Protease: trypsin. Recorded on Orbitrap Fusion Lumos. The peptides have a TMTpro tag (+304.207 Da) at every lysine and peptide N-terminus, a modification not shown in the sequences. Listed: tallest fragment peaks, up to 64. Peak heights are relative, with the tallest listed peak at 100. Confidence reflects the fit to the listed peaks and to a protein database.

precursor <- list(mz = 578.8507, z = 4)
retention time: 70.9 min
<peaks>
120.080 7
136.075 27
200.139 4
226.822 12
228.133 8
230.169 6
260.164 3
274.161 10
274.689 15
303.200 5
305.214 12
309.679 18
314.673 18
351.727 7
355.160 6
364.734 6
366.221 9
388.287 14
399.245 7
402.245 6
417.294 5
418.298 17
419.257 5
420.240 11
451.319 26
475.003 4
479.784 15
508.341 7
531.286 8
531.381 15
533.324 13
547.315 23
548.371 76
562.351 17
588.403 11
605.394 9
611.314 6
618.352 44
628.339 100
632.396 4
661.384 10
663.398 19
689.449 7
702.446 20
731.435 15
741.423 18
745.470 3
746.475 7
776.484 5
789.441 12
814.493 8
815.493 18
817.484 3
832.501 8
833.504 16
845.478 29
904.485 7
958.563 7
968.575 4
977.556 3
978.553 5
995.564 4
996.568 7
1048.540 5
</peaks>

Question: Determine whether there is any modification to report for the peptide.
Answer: Negative.

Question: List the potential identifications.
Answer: DIQQFIEKPPGK
Confidence in the match: confident

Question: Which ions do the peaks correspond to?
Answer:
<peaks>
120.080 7 [imm F]
136.075 27 [?]
200.139 4 [?]
226.822 12 [?]
228.133 8 [?]
230.169 6 [?]
260.164 3 [?]
274.161 10 [?]
274.689 15 [?]
303.200 5 [y3++]
305.214 12 [cleaved tag]
309.679 18 [?]
314.673 18 [?]
351.727 7 [y4++]
355.160 6 [?]
364.734 6 [?]
366.221 9 [?]
388.287 14 [?]
399.245 7 [?]
402.245 6 [?]
417.294 5 [?]
418.298 17 [?]
419.257 5 [?]
420.240 11 [b1+]
451.319 26 [y1+]
475.003 4 [?]
479.784 15 [?]
508.341 7 [y2+]
531.286 8 [?]
531.381 15 [?]
533.324 13 [b2+]
547.315 23 [?]
548.371 76 [?]
562.351 17 [?]
588.403 11 [?]
605.394 9 [y3+]
611.314 6 [?]
618.352 44 [?]
628.339 100 [?]
632.396 4 [y6++]
661.384 10 [b3+]
663.398 19 [?]
689.449 7 [?]
702.446 20 [y4+]
731.435 15 [?]
741.423 18 [?]
745.470 3 [?]
746.475 7 [?]
776.484 5 [?]
789.441 12 [b4+]
814.493 8 [?]
815.493 18 [?]
817.484 3 [?]
832.501 8 [?]
833.504 16 [?]
845.478 29 [?]
904.485 7 [?]
958.563 7 [?]
968.575 4 [?]
977.556 3 [?]
978.553 5 [?]
995.564 4 [?]
996.568 7 [?]
1048.540 5 [?]
</peaks>
Further peaks fit a co-eluting peptide: NQALNLIDPK (3+, m/z 578.68): b2+ 547.315; y2+ 548.371; b3+ 618.352; y3+ 663.398; b4+ 731.435; y4+ 776.484; b5+ 845.478; b6+ 958.563